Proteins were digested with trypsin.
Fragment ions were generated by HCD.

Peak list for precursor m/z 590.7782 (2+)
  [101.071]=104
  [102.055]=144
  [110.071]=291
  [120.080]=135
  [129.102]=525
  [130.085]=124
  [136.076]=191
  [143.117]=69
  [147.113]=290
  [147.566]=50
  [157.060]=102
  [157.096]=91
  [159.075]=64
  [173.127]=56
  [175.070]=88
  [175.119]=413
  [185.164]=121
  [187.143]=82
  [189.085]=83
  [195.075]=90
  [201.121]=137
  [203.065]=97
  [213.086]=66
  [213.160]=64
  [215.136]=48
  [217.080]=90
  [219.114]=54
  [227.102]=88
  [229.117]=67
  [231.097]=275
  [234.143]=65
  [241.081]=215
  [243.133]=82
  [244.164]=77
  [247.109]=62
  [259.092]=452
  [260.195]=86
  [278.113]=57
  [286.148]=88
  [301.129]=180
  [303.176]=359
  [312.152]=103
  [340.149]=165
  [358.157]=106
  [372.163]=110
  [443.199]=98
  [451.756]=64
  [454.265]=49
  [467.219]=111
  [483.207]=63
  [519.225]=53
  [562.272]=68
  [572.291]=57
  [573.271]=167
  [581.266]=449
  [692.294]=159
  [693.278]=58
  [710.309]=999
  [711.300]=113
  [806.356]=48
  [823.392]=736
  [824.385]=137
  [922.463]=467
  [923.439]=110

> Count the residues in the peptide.
9 amino acid residues.

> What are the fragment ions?
| m/z | ion |
|---|---|
| 175.119 | y1 +R |
| 467.219 | y3 +YE |
| 581.266 | y4 +N |
| 710.309 | y5 +E |
| 823.392 | y6 +I |
| 922.463 | y7 +V |
| 259.092 | b2 +EE |
| 358.157 | b3 +V |
| 286.148 | y2-H2O |
| 692.294 | y5-H2O |
| 693.278 | y5-NH3 |
| 806.356 | y6-NH3 |
| 241.081 | b2-H2O |
| 340.149 | b3-H2O |
| 102.055 | a1 |
| 231.097 | a2 |
| 185.164 | internal VI-CO |
| 201.121 | internal EV-CO |
| 213.160 | internal VI |
| 215.136 | internal IE-CO |
| 229.117 | internal EV |
| 243.133 | internal IE |
| 278.113 | internal NY |
| 136.076 | immonium Y |

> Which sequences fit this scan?
EEVIENYER
Estimated confidence: 99%
Other contenders: none

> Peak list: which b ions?
b2 and b3.

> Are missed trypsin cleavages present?
There are none.

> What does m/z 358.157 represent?
m/z 358.157 is identified as b3, representing the first 3 residues (EEV), charge 1+.

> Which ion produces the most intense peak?
At m/z 710.309 the ion is y5, which denotes the last 5 residues (ENYER), charge 1+.